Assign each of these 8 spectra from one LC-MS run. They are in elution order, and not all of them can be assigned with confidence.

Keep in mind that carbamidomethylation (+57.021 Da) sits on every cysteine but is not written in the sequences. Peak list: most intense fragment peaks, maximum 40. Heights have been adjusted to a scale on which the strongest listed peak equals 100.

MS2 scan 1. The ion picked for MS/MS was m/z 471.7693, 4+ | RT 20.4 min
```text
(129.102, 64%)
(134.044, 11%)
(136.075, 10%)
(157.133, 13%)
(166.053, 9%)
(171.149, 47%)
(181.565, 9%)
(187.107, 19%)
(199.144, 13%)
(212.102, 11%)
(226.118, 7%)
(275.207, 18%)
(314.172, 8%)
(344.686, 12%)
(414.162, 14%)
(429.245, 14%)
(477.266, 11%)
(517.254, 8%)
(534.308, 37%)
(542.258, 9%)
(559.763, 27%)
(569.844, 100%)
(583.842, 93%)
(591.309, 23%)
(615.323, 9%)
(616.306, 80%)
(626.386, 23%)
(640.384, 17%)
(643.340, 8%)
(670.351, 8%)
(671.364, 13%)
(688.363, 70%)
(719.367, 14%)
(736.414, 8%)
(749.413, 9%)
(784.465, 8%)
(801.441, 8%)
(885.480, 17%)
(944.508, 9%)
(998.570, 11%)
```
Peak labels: y2 (275.207), y4 (477.266), y5 (591.309), y6 (688.363), y6++ (344.686), y7 (801.441), y14++ (736.414), b2 (199.144), b3 (314.172), y1-H2O (129.102), y3-NH3++ (187.107), y6-H2O (670.351), a2 (171.149), int(PNSD) (414.162), int(PNSDK) (542.258)
ID: VVDVKNGKGSVLPNSDKK [very likely]
Mods: none
Calculated mass: 1883.0476 Da
Precursor mass error: +0.2 ppm

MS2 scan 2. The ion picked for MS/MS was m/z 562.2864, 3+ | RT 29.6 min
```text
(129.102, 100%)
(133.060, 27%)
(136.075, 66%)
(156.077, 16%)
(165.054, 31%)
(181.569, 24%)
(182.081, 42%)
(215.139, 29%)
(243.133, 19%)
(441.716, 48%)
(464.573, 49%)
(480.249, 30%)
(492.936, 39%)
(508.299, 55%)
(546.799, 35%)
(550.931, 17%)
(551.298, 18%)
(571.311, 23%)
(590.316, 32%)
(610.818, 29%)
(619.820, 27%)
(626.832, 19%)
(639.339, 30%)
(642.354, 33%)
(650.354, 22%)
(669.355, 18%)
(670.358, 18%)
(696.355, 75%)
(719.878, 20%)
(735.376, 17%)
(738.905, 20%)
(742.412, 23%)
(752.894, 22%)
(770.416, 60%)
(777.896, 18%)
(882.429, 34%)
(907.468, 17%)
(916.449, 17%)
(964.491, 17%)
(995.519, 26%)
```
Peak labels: y1 (133.060), b4 (508.299), b5 (639.339), b7 (882.429), b7++ (441.716), b8 (995.519), b10++ (619.820), b11++ (669.355), b12++ (719.878), b10-H2O++ (610.818)
ID: IRTHMQDLKDVTNN [near certain]
Mods: none
Calculated mass: 1683.8363 Da
Precursor mass error: +0.7 ppm

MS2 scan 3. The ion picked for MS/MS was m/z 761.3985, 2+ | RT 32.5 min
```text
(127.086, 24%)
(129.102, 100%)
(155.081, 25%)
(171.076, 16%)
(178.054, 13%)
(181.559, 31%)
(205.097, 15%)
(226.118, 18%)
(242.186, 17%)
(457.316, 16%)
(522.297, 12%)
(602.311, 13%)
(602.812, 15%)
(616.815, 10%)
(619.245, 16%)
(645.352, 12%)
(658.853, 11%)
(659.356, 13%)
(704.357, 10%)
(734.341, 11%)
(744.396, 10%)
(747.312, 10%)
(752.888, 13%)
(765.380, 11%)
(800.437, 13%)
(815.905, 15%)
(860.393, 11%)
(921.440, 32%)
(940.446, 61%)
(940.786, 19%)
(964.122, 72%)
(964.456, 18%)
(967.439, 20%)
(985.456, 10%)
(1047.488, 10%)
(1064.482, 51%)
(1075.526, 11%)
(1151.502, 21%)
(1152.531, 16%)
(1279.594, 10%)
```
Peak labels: y1 (205.097), y8 (967.439), y9 (1064.482), y10 (1151.502), y11 (1279.594), y12++ (704.357), b2 (242.186), b4 (457.316), b11++ (602.311), b12++ (658.853), int(PPGHDD) (619.245), b11++ iso1 (602.812), b12++ iso1 (659.356)
ID: IKKSPPGHDDQLW with an M+1 precursor [near certain]
Mods: none
Calculated mass: 1519.7783 Da

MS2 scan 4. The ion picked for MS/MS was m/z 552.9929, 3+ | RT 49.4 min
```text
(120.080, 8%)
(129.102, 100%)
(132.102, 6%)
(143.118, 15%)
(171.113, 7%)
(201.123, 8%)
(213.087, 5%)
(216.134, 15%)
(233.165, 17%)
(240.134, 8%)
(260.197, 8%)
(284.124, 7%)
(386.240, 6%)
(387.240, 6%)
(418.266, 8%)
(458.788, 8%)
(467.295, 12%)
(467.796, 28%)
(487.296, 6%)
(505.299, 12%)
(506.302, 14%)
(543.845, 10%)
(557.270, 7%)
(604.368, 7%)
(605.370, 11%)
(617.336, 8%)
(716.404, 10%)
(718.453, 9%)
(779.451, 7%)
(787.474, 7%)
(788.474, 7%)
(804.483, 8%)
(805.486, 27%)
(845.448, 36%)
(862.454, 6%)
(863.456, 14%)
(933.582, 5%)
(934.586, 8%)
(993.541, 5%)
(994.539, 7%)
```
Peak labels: y1 (132.102), y2 (260.197), y14++ (779.451), a2 (129.102)
ID: VGIARDQTKSIVEKI [toss-up]

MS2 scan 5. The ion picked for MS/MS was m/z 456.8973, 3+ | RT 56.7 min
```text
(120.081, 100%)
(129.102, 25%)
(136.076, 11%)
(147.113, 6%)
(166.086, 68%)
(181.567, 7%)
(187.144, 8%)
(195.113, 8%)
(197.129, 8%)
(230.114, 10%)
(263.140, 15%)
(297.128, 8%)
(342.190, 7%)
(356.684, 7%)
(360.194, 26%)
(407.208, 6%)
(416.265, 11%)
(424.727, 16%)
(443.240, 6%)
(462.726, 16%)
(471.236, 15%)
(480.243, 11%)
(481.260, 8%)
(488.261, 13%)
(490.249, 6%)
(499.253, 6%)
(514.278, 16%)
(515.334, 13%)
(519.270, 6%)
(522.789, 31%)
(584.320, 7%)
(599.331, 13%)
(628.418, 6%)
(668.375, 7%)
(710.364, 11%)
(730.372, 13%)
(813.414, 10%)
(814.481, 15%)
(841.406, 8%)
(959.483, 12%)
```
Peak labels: y1 (166.086), y2 (297.128), b3 (342.190), b4 (471.236), b5 (599.331), b6 (730.372), b8 (959.483), b8++ (480.243), b6-H2O++ (356.684), b7-H2O (813.414), b7-H2O++ (407.208), a4 (443.240), int(TQ) (230.114), F immonium (120.081)
ID: ANREKMTQIMF [near certain]
Mods: none
Calculated mass: 1367.6690 Da
Precursor mass error: +0.8 ppm

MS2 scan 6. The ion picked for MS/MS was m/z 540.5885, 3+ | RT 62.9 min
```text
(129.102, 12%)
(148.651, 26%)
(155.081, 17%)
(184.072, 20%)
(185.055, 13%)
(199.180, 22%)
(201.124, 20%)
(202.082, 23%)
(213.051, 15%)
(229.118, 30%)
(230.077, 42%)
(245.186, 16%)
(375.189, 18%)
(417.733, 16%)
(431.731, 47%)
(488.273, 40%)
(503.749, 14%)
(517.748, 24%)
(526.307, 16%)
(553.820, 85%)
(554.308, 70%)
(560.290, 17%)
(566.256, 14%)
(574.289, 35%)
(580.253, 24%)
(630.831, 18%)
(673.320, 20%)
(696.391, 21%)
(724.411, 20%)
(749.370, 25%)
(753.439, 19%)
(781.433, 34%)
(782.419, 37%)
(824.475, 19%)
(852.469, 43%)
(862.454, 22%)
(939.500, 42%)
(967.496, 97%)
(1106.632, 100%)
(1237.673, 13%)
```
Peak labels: no ion series assigned
ID: not identified

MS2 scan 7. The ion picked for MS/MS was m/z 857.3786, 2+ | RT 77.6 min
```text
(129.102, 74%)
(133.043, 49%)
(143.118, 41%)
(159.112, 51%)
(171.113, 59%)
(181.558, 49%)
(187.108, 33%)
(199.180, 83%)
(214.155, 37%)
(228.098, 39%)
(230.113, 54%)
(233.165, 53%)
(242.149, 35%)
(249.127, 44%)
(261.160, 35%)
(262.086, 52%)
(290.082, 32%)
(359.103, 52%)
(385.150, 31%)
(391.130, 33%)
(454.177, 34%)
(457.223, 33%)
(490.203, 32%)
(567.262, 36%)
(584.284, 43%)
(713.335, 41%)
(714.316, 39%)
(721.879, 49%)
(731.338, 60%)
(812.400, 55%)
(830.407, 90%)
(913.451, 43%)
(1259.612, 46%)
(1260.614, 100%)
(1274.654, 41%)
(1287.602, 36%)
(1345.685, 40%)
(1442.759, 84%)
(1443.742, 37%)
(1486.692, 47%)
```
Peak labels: y2 (249.127), b2 (242.149), b6 (731.338), b7 (830.407), b3-NH3 (385.150), b5-H2O (584.284), b6-H2O (713.335), b6-NH3 (714.316), b7-H2O (812.400), b8-H2O (913.451), a2 (214.155), int(TCE) (391.130), C(cam) immonium (133.043)
ID: QLCSIEVTCESASVM [very likely]
Mods: only the fixed ones
Calculated mass: 1712.7419 Da
Precursor mass error: +0.4 ppm

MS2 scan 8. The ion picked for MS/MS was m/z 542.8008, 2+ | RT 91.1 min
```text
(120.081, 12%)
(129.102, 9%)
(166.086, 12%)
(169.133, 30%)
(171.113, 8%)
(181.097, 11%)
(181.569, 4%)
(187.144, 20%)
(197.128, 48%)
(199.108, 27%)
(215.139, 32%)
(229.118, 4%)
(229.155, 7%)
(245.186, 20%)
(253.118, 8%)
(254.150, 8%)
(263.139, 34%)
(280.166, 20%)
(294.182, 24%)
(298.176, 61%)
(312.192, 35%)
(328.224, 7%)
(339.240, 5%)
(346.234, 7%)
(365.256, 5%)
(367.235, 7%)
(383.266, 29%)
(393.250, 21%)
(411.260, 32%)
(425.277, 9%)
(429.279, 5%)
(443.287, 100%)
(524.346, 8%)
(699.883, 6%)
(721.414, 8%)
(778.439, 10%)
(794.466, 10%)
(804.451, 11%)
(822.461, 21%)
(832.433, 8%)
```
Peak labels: y1 (166.086), y2 (263.139), b6 (721.414), b7 (822.461), b7-H2O (804.451), a7 (794.466), F immonium (120.081)
ID: PWRPALTPF [likely]

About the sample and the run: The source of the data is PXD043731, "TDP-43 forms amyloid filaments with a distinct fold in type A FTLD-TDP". Sample organism: Homo sapiens. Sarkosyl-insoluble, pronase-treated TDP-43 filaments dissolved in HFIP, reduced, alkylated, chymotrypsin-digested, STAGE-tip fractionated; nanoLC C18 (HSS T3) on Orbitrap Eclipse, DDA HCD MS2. Proteolytic enzyme: chymotrypsin. Spectra from Orbitrap Eclipse, fragmentation method HCD.